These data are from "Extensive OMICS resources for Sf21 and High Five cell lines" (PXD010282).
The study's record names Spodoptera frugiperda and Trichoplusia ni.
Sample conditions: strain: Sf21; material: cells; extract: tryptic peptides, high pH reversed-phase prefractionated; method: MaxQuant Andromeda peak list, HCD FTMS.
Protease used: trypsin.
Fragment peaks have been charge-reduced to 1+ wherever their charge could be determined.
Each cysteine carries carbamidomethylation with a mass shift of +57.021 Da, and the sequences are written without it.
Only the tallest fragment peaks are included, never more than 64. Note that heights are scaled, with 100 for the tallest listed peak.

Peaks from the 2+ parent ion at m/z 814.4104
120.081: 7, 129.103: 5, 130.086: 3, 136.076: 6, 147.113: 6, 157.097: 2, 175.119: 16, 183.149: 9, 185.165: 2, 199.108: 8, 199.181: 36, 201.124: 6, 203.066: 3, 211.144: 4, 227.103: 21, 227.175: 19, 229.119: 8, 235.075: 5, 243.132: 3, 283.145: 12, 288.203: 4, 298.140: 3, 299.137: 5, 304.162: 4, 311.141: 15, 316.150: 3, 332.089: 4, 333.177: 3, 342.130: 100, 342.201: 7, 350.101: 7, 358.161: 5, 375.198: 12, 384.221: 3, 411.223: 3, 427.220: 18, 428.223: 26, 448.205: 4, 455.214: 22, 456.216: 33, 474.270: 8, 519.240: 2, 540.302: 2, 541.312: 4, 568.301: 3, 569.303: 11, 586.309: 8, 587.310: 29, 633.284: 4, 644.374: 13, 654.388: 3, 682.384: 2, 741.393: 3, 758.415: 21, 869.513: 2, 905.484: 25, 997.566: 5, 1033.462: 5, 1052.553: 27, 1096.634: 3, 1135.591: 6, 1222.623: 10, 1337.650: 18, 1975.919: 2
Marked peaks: 120.081 -> F immonium; 175.119 -> y(1); 199.181 -> a(2); 227.175 -> b(2); 298.140 -> int(LDS-H2O); 304.162 -> y(2); 316.150 -> int(LDS); 332.089 -> int(DSM[Oxidation]-H2O); 342.201 -> b(3); 350.101 -> int(DSM[Oxidation]); 375.198 -> y(3); 384.221 -> int(NGLV); 411.223 -> b(4)-H2O; 474.270 -> y(4); 644.374 -> y(6); 741.393 -> y(7)-NH3; 758.415 -> y(7); 905.484 -> y(8); 1052.553 -> y(9); 1135.591 -> y(10)-CH4SO; 1222.623 -> y(11)-CH4SO; 1337.650 -> y(12)-CH4SO
Matches:
#1 LLDSM[Oxidation]FFNGLVAER - firm
Calculated mass: 1626.8076 Da | Measured neutral mass: 1626.806 Da